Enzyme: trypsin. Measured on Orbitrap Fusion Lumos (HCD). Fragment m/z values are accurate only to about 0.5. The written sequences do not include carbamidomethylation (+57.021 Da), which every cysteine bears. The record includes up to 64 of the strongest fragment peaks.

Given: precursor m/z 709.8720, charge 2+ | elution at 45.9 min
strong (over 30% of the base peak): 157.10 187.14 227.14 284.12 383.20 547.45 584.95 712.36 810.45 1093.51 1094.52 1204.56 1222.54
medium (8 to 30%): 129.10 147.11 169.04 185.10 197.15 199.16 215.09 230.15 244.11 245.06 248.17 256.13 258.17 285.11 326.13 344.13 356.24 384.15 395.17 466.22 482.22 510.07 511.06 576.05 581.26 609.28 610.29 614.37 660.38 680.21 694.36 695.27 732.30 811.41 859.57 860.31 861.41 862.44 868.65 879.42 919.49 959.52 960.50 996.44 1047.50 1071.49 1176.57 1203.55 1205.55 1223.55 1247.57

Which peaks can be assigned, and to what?
614.37 (y6); 356.24 (y7(2+)); 810.45 (y8); 996.44 (y9); 1093.51 (y10); 547.45 (y10(2+)); 1222.54 (y11); 660.38 (y12(2+)); 197.15 (b2); 326.13 (b3); 609.28 (b5); 157.10 (y1-18); 169.04 (a2); 395.17 (a4); 581.26 (a5); 610.29 (b5+i); 811.41 (y8+i); 1094.52 (y10+i); 1223.55 (y11+i)

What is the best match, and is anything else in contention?
- VPEPWVPPSSAPR | high

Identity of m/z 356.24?
Peak m/z 356.24 -> y7(2+): the last 7 residues (PPSSAPR), charge 2+.

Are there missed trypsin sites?
No, none.

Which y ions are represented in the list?
y6, y7, y8, y9, y10, y11 and y12.